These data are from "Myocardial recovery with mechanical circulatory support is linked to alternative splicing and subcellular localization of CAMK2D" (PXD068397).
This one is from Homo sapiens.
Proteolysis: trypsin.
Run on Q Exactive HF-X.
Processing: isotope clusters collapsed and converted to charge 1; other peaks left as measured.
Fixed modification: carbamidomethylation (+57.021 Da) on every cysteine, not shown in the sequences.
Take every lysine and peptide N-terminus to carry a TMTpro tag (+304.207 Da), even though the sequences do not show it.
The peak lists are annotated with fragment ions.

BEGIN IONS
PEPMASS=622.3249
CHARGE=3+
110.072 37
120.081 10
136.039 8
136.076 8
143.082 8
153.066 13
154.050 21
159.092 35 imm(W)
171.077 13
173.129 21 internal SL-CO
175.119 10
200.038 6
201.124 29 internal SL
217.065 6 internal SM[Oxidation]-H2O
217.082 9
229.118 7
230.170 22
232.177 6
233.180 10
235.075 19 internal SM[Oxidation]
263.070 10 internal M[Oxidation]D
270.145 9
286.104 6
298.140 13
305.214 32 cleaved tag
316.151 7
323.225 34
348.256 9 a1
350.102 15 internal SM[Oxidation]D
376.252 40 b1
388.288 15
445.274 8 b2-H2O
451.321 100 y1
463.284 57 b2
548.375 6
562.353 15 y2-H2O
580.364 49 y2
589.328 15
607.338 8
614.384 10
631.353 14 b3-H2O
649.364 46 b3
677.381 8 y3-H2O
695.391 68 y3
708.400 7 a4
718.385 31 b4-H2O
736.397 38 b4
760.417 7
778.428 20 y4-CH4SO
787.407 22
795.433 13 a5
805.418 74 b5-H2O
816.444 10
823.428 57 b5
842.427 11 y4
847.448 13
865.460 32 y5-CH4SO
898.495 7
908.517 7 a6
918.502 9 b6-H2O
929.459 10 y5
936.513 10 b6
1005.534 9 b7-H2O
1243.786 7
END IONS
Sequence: ASWSSLSM[Oxidation]DEK [0.99]
Modified residues: oxidation on M8 | Elemental formula: C68[13C]14H131N15[15N]4O27S | Precursor error: -0.3 ppm | Backbone bonds with an ion: 10 of 10 | Species: Homo sapiens | Measured neutral mass: 1863.953 Da